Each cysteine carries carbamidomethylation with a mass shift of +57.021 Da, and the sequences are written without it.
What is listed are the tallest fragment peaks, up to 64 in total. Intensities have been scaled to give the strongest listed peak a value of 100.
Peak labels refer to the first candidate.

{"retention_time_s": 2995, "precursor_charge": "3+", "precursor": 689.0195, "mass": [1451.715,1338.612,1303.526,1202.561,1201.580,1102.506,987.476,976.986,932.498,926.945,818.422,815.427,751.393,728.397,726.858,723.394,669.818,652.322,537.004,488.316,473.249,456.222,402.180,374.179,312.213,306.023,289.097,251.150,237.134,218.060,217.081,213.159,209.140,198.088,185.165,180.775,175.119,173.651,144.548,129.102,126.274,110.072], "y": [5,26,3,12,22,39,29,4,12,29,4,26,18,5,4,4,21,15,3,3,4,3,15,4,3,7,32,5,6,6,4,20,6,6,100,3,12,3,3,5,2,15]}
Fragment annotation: 110.072 -> imm. H, 175.119 -> y1, 185.165 -> a2, 209.140 -> int. HV-CO, 213.159 -> b2, 218.060 -> int. GC, 237.134 -> int. HV, 251.150 -> int. IH, 289.097 -> int. GCA, 402.180 -> int. GCAI, 669.818 -> y12++, 728.397 -> y6, 815.427 -> y7, 818.422 -> y15++, 926.945 -> y17++, 987.476 -> y9, 1102.506 -> y10, 1201.580 -> y11, 1338.612 -> y12, 1451.715 -> y13
Top candidate: LVGCAIIHVN[+0.9840]GDSPEEVVR, very strong, 99%
Elemental formula: C88H145N25O30S
Precursor mass error: +2.7 ppm
Cleavages seen: 10 of 18
Precursor neutral mass: 2064.037 Da
Stretches of unproven order: L1-V2, G3-C4, A5-I6, G11-D12, P14-V18

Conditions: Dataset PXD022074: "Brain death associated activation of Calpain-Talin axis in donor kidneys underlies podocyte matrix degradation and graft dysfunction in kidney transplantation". Biological source: Homo sapiens. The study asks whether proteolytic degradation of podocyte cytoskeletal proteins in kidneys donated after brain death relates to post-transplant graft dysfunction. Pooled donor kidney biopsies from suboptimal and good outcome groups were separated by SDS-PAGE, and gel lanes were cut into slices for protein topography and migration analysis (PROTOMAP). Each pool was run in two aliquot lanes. Recorded for this sample: run type: fraction series; material: kidney cortex biopsy, pooled; fraction: gel slice 07. Digest: trypsin. Mass spectrometer used: Q Exactive HF.